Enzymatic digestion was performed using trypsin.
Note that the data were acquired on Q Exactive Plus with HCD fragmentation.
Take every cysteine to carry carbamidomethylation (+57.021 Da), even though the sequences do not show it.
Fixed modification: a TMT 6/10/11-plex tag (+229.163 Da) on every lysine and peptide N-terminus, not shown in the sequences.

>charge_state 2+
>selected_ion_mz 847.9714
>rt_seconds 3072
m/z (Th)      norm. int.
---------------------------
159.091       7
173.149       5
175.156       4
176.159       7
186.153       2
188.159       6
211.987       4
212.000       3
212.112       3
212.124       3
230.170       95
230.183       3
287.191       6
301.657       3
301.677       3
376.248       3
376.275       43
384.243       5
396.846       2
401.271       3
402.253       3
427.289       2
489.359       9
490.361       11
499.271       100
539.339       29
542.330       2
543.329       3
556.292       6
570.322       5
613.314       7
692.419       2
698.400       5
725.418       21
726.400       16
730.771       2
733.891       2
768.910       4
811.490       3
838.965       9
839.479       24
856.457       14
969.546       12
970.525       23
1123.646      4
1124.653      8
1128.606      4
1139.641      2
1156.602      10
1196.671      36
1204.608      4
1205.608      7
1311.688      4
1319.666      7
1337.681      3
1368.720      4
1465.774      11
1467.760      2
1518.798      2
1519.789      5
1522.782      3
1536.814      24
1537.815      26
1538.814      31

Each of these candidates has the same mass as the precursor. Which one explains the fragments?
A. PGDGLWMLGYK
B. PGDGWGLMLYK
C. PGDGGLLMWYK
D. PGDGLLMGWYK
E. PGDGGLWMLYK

C

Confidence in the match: high
Annotated peaks: 159.091 = W immonium, 230.170 = whole tag, 376.275 = y1, 384.243 = b2, 499.271 = b3, 539.339 = y2, 556.292 = b4, 570.322 = y7^2, 613.314 = b5, 698.400 = a6, 725.418 = y3, 726.400 = b6, 811.490 = a7, 838.965 = parent-H2O^2, 839.479 = b7, 856.457 = y4, 969.546 = y5, 970.525 = b8, 1128.606 = a9, 1139.641 = y7, 1156.602 = b9, 1196.671 = y8, 1311.688 = y9, 1319.666 = b10, 1368.720 = y10